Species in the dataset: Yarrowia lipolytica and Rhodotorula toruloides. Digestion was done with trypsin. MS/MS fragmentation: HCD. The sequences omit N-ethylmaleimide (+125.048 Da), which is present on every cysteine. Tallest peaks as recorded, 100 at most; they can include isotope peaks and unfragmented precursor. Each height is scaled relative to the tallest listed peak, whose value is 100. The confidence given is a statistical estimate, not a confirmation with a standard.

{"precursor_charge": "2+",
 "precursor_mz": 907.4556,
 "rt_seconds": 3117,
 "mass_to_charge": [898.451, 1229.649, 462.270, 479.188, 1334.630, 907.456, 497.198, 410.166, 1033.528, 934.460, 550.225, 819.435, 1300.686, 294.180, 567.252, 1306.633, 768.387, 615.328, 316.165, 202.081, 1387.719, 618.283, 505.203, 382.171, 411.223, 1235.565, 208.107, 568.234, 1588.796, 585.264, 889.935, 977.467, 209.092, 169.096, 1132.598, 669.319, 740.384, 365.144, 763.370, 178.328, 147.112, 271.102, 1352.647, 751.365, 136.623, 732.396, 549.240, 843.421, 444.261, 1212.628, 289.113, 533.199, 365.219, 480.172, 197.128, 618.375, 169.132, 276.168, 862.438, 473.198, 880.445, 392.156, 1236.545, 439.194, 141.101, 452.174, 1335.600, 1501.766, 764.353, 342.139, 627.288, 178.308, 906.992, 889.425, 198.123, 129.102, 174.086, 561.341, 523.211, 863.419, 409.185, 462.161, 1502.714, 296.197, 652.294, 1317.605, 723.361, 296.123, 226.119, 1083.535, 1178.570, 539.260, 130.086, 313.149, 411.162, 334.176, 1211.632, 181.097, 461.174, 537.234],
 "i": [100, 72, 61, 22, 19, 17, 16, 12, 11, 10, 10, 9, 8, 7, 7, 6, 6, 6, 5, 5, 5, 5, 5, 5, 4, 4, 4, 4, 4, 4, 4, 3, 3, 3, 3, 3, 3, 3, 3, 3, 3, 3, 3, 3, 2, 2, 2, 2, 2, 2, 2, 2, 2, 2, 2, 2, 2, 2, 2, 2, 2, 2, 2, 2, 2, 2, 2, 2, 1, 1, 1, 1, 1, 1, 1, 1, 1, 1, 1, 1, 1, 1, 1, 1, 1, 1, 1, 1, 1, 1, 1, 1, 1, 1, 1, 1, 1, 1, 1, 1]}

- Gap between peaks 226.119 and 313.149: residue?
  Measured gap 87.030 versus residue mass 87.032: a match to serine (S).

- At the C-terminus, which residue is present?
  Lysine (K)

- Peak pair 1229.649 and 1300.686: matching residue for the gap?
  That is a gap of 71.037, so it matches alanine (A) (residue mass 71.037).

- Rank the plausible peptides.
  QPSNSAPVVDSNGVPAFK (confident, 99%)

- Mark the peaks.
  [(129.102, "y1-H2O"), (130.086, "y1-NH3"), (141.101, "int AP-CO"), (147.112, "y1"), (169.096, "int AP"), (169.132, "int PV-CO"), (174.086, "int SN-CO"), (197.128, "int PV"), (198.123, "a2"), (202.081, "int SN"), (208.107, "b2-H2O"), (209.092, "b2-NH3"), (226.119, "b2"), (271.102, "int SNS-H2O"), (276.168, "y2-H2O"), (289.113, "int SNS"), (294.180, "y2"), (296.123, "b3-NH3"), (296.197, "int PVV"), (313.149, "b3"), (316.165, "int PAF"), (365.219, "y3"), (409.185, "b4-H2O"), (410.166, "b4-NH3"), (411.223, "int PVVD"), (444.261, "y4-H2O"), (462.270, "y4"), (497.198, "b5-NH3"), (561.341, "y5"), (567.252, "b6-H2O"), (568.234, "b6-NH3"), (585.264, "b6"), (615.328, "y12++"), (732.396, "y7"), (763.370, "b8-H2O"), (764.353, "b8-NH3"), (819.435, "y8"), (843.421, "y17++"), (862.438, "b9-H2O"), (863.419, "b9-NH3"), (880.445, "b9"), (898.451, "parent-H2O++"), (907.456, "parent++"), (934.460, "y9"), (977.467, "b10-H2O"), (1033.528, "y10"), (1132.598, "y11"), (1211.632, "y12-H2O"), (1212.628, "y12-NH3"), (1229.649, "y12"), (1235.565, "b13-H2O"), (1236.545, "b13-NH3"), (1300.686, "y13"), (1334.630, "b14-H2O"), (1335.600, "b14-NH3"), (1352.647, "b14"), (1387.719, "y14"), (1501.766, "y15"), (1502.714, "b16-H2O"), (1588.796, "y16")]

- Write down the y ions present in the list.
  y1, y2, y3, y4, y5, y7, y8, y9, y10, y11, y12, y13, y14, y15, y16 and y17.

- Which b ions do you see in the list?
  b2, b3, b6, b9 and b14.

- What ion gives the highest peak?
  Peak m/z 898.451 -> parent-H2O++: the whole peptide after loss of water.

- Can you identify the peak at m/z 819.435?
  m/z 819.435 is assigned as y8, that is, the last 8 residues (SNGVPAFK), charge 1+.